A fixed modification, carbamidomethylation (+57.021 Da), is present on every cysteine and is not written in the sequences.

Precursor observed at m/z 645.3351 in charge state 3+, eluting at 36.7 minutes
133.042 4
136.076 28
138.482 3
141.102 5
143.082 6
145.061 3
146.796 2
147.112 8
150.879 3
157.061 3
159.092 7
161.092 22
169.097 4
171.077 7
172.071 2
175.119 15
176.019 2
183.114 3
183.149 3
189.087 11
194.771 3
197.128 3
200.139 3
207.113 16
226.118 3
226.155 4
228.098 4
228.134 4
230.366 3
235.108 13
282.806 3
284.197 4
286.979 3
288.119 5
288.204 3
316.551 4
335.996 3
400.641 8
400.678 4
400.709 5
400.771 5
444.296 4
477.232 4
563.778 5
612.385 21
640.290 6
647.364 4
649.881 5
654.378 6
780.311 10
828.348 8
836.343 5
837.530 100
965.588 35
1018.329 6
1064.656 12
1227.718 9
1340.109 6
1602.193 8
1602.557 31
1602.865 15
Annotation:
mz,ion
837.530,y7
965.588,y8
136.076,imm. Y
161.092,a2
612.385,y5
207.113,int AY-CO
175.119,y1
235.108,int AY
1064.656,y9
189.087,b2
1227.718,y10
171.077,b2-H2O
288.119,int SEA
649.881,y11++
228.134,int VQ
228.098,b3-H2O
226.155,int PK
288.204,y2
145.061,int SG
200.139,int VQ-CO
226.118,int QP
Peptide candidates:
1. TSGSSSEAYVQPKPLNIR (confidence 0.99)
Mods: none; Formula: C83H136N24O29; Calculated mass: 1932.9905 Da; Share of listed intensity explained: 59%; Cleavages seen: 9 of 17; Protein's organism: Schistosoma mansoni; Observed mass: 1932.983 Da; Residues the ladder does not order: T1-S2, G3-E7, P12-K13, P14-N16

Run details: The sample originates from Schistosoma mansoni. Adult worms perfused from mice at 45 days, fixed in RNAlater, microdissected; sonicated, RapiGest denaturation, reduction/alkylation, trypsin digestion; nano-LC-MS/MS DDA on Q Exactive HF, Orbitrap Fusion (CID/HCD) or Q Exactive (geLC). Protein digestion was performed with trypsin.